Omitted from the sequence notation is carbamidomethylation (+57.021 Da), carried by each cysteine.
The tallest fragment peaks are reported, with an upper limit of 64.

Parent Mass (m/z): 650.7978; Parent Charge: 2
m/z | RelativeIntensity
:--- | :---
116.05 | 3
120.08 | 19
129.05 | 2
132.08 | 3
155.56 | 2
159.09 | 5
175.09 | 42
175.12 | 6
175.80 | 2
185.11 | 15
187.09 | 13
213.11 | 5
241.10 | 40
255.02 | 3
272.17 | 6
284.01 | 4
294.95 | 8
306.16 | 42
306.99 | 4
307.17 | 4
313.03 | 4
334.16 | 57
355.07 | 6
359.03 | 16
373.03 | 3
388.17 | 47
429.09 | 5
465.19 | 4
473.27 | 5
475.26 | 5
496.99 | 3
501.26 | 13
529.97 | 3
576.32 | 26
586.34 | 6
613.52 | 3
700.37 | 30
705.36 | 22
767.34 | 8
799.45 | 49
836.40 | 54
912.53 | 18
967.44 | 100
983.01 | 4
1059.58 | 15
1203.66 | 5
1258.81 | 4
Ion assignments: 175.12: y1, 475.26: y4, 576.32: y5, 705.36: y6, 836.40: y7, 967.44: y8, 334.16: b2, 465.19: b3, 306.16: a2, 120.08: imm. F, 159.09: imm. W
Possible sequences: {"FWMMETATQR": "99%"}
PTMs: none
Formula: C57H85N15O16S2
Calculated monoisotopic mass: 1299.5740 Da
Observed mass: 1299.581 Da
Order not fixed by the main ion series: F1-W2, A7-Q9

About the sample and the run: Origin (species): Homo sapiens. Protease used: trypsin. How were the ions fragmented? By HCD.